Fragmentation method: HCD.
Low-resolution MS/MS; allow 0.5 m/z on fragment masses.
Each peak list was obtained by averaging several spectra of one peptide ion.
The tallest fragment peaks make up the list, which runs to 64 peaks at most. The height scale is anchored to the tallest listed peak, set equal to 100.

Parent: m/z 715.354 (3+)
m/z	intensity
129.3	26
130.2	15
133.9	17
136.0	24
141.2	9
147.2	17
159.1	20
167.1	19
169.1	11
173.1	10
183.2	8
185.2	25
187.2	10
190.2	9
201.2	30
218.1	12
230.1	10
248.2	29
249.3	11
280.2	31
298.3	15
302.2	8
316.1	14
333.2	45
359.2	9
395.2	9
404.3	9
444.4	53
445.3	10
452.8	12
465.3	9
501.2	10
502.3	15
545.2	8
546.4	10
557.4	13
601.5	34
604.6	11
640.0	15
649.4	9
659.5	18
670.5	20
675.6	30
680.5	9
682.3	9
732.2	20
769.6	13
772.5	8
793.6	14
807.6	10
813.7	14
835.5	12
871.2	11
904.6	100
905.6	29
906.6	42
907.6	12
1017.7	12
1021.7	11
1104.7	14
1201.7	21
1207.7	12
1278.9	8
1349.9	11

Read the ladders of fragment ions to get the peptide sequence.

The precursor sits at m/z 715.354 with charge 3+, so the neutral mass is 2143.040 Da.

y ions: C-terminus first, starting mass water plus a proton (19.018):
y1 147.2: +128.2 = K/Q
y2 248.2: +101.0 = T
y4 444.4: +196.2 = perhaps P + V (order unknown)
y5 557.4: +113.0 = L/I
y6 670.5: +113.1 = L/I
y7 769.6: +99.1 = V
y8 906.6: +137.0 = H
y9 1021.7: +115.1 = D
y10 1207.7: +186.0 = W
y11 1278.9: +71.2 = A
y12 1349.9: +71.0 = A
Final y -> MH+: 794.1 = a gap of unknown composition

The b ladder begins at 1.007 (a proton) and is read from the N-terminus:
b2 218.1: +217.1 = perhaps C + N (order unknown)
b3 333.2: +115.1 = D
b4 404.3: +71.1 = A
b6 682.3: +278.0 = perhaps D + Y, or F + M, or M + M(+15.99) (order unknown)

Between the cleavages of b 682.3 and y 1349.9, by the precursor mass: 112.9 = L/I

Putting the steps together: <217.1>DA<278.0>LAAWDHVLL<196.2>T(K/Q). This is not a full sequence. Leu and Ile weigh the same, so both are written L.

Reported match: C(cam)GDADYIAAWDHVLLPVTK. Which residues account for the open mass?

Gap 217.1 -> C(cam)G (217.052)
Gap 278.0 -> DY (278.090)
Gap 196.2 -> PV (196.121)
The whole peptide comes to 2143.041 Da, against 2143.040 measured.

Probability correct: 99%
Ions assigned: 147.2 -> y1; 159.1 -> imm W; 190.2 -> a2; 218.1 -> b2; 248.2 -> y2; 333.2 -> b3; 404.3 -> b4; 444.4 -> y4; 445.3 -> y4 M+1; 501.2 -> b5-H2O; 557.4 -> y5; 604.6 -> y10 2+; 640.0 -> y11 2+; 670.5 -> y6; 675.6 -> y12 2+; 682.3 -> b6; 732.2 -> y13 2+; 769.6 -> y7; 813.7 -> y14 2+; 871.2 -> y15 2+; 906.6 -> y8; 907.6 -> y8 M+1; 1021.7 -> y9; 1207.7 -> y10; 1278.9 -> y11; 1349.9 -> y12